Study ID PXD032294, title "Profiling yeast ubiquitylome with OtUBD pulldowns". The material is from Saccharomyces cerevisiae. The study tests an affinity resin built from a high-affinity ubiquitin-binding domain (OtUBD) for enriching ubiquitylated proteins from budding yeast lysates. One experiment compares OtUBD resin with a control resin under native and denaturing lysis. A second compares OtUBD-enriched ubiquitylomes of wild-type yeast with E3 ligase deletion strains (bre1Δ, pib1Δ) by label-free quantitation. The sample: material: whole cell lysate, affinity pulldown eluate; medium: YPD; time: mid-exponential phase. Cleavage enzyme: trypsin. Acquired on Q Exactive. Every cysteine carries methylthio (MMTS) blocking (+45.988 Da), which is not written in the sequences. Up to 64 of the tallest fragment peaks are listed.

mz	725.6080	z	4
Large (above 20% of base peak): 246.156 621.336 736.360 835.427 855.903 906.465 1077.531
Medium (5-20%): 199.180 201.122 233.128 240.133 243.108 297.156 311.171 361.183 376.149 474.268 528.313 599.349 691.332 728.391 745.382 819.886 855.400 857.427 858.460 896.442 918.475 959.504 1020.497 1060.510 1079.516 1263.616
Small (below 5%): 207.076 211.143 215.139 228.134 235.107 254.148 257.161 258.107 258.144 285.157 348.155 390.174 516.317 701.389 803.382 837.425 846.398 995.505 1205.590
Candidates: {"KQSLAAEEYKDPYDALGNAVDFLDAR": "99%"}
Mods: none | Elemental formula: C128H195N33O44 | Monoisotopic mass: 2898.4036 Da | Precursor mass error: -0.2 ppm | Protein match: General negative regulator of transcription subunit 4 (MOT2, P34909) | Taxon: Saccharomyces cerevisiae | Order not fixed by the main ion series: K1-Q2, S3-A5, K10-D11, P12-D14, G17-N18, A25-R26
Fragment ions: y6+ (736.360); y2+ (246.156); y7+ (835.427); y5+ (621.336); b15++ M+1 (855.903); y10+ (1077.531); y8+ (906.465); b9+ (1020.497); b14++ (819.886); int(GNA) (243.108); b6+ (599.349); b15++ (855.400); b7+ (728.391); int(DPY) (376.149); b8+ (857.427); y3+ (361.183); b5+ (528.313); int(SL) (201.122); b2-NH3+ (240.133); y5++ (311.171); y10-NH3+ (1060.510); b11+ (1263.616); y4+ (474.268); b2+ (257.161); b15-H2O++ (846.398); int(LGN) (285.157)